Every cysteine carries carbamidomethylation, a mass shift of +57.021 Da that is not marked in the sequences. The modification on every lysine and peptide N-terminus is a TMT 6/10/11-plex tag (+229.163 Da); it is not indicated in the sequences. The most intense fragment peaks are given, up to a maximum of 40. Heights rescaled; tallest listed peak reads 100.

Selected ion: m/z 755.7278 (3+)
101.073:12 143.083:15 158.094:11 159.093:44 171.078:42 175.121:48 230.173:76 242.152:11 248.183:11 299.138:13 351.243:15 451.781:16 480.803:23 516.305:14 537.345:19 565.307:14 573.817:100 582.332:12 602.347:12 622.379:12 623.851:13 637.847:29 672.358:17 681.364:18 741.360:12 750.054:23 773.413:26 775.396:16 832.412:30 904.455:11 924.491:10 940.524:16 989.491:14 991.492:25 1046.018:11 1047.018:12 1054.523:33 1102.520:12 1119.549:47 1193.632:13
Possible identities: {"NKSNEDQSMGNWQIR": 0.99}
PTMs: only the fixed ones | Molecular formula: C89[13C]8H155N27[15N]2O31S | Monoisotopic mass: 2264.1374 Da | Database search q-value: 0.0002 | Protein: Prelamin-A/C (Lmna, P48678) | Protein positions: 456-470
Annotated peaks: 101.073 immonium Q, 158.094 y1-NH3, 159.093 immonium W, 175.121 y1, 230.173 tag ion, 242.152 int(QI), 351.243 b2²⁺, 451.781 b4²⁺, 516.305 b5²⁺, 565.307 b6-NH3²⁺, 573.817 b6²⁺, 602.347 y4, 637.847 b7²⁺, 672.358 b8-H2O²⁺, 681.364 b8²⁺, 750.054 precursor-NH3³⁺, 773.413 y6, 775.396 b10²⁺, 832.412 b11²⁺, 904.455 y7, 989.491 b13²⁺, 991.492 y8, 1102.520 y9-NH3, 1119.549 y9

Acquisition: Sample details: organism: Mus musculus; material: skin; treatment: vehicle (propylene glycol, ethanol, water); time: 1 week; fraction: 4. enzyme=trypsin. Instrument: Q Exactive, HCD.